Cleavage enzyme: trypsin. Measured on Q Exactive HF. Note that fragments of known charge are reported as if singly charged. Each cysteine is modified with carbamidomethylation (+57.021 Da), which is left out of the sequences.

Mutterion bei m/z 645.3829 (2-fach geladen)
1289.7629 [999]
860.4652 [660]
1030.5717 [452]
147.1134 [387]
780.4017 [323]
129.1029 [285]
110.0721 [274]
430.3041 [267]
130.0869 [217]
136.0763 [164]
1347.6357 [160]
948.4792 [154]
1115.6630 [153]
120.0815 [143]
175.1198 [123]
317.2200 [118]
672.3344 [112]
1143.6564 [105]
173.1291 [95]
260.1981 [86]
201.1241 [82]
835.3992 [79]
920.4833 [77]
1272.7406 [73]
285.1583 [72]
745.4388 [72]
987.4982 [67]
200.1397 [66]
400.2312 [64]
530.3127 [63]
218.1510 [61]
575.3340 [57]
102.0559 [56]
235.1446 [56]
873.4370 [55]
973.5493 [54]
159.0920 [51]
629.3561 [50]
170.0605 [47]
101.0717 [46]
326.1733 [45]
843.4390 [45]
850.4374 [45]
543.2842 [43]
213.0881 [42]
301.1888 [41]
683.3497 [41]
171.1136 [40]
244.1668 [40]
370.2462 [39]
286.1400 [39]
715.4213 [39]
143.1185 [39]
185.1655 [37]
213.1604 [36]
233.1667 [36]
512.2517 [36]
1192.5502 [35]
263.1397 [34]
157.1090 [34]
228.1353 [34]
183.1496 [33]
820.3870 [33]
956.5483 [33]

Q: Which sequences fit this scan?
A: RFTVAAVDLGIK (confidence 99%)

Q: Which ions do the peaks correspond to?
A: [(120.08, "immonium F"), (129.10, "y1-H2O"), (130.09, "y1-NH3"), (147.11, "y1"), (260.20, "y2"), (286.14, "internal AVD"), (317.22, "y3"), (430.30, "y4"), (575.33, "b5"), (745.44, "b7"), (843.44, "b8-NH3"), (860.47, "b8"), (973.55, "b9"), (1030.57, "b10"), (1115.66, "a11"), (1143.66, "b11"), (1289.76, "p")]

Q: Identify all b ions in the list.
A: b5, b7, b8, b9, b10 and b11.

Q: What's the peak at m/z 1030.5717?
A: The ion b10 gives the peak at m/z 1030.5717; it corresponds to the first 10 residues (RFTVAAVDLG), charge 1+.